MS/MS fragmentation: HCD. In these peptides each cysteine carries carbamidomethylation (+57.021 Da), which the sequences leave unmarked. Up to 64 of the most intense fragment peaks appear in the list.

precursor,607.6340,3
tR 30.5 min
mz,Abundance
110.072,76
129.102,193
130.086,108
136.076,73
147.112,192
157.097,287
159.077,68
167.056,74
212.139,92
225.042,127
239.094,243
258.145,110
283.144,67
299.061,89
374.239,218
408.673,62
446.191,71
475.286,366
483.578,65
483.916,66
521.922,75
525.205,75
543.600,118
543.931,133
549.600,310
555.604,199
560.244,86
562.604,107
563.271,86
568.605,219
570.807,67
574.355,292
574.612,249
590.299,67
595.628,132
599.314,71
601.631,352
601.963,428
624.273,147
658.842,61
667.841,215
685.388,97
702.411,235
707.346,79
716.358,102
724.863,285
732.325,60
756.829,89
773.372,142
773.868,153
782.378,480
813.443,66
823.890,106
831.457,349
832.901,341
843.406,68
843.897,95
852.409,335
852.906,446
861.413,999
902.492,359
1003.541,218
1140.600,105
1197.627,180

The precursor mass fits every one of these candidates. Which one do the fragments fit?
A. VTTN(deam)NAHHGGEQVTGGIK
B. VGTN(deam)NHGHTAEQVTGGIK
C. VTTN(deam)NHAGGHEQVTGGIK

Candidate B: VGTN(deam)NHGHTAEQVTGGIK. Matched b and y ions stand at 9 for A, 21 for B and 9 for C.

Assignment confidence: 90%
Runners-up: VGTNN(deam)HGHTAEQVTGGIK (5%)
Ion assignments, taking the likeliest candidate: 861.41 y17++; 782.38 y15++; 852.91 y17-NH3++; 601.96 p-NH3+++; 475.29 y5; 902.49 y9; 601.63 p-H2O+++; 831.46 y8; 832.90 y16++; 852.41 y17-H2O++; 574.36 y6; 157.10 b2; 724.86 y14++; 574.61 y17+++; 702.41 y7; 374.24 y4; 1003.54 y10; 667.84 y13++; 555.60 y16+++; 129.10 a2; 147.11 y1; 1197.63 y12; 773.87 y15-NH3++; 624.27 b6; 773.37 y15-H2O++; 258.15 b3; 130.09 y1-NH3; 823.89 y16-H2O++; 1140.60 y11; 716.36 y14-NH3++; 685.39 y7-NH3; 560.24 b11++; 110.07 imm(H); 521.92 y15+++; 446.19 int(NHGH); 599.31 y12++; 159.08 int(GT); 570.81 y11++; 813.44 y8-H2O; 658.84 y13-H2O++